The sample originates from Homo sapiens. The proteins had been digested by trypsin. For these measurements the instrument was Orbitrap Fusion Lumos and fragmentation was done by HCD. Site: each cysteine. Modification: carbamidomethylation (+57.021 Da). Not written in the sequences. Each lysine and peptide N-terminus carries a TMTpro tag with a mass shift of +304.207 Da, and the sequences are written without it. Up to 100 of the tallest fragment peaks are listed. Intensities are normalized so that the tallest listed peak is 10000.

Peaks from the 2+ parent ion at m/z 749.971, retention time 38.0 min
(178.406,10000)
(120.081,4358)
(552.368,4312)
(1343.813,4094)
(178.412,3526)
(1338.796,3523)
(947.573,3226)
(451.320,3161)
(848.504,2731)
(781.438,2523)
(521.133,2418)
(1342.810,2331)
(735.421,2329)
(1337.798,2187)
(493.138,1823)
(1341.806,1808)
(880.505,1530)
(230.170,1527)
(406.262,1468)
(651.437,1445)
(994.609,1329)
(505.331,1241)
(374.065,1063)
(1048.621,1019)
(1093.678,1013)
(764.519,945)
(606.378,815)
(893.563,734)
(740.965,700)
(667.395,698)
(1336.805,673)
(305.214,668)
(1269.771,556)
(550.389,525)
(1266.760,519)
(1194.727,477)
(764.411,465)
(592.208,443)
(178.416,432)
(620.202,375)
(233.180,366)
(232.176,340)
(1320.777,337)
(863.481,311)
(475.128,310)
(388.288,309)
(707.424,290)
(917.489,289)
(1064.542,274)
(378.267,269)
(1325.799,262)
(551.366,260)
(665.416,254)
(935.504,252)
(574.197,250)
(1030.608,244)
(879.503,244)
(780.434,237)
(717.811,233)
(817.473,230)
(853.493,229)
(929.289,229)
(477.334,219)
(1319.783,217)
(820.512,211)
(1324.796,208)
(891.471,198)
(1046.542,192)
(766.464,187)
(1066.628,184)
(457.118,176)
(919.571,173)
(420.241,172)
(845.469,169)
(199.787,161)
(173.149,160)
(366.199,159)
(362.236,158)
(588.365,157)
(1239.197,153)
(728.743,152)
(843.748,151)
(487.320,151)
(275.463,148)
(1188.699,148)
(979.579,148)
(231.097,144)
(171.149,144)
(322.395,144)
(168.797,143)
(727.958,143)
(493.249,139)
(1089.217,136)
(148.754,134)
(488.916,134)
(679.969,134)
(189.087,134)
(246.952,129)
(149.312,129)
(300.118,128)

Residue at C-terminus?
Lysine (K).

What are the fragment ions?
- y2, 552.368
- b6, 947.573
- y1, 451.320
- b5, 848.504
- b4, 735.421
- b1, 406.262
- y3, 651.437
- y6, 994.609
- b2, 505.331
- b7, 1048.621
- y7, 1093.678
- y4, 764.519
- b3, 606.378
- y5, 893.563
- p-H2O++, 740.965
- whole tag, 305.214
- a4, 707.424
- a1, 378.267
- b7-H2O, 1030.608
- a2, 477.334
- a5, 820.512
- b3-H2O, 588.365
- b2-H2O, 487.320

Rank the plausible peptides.
TVTELVTK [0.99]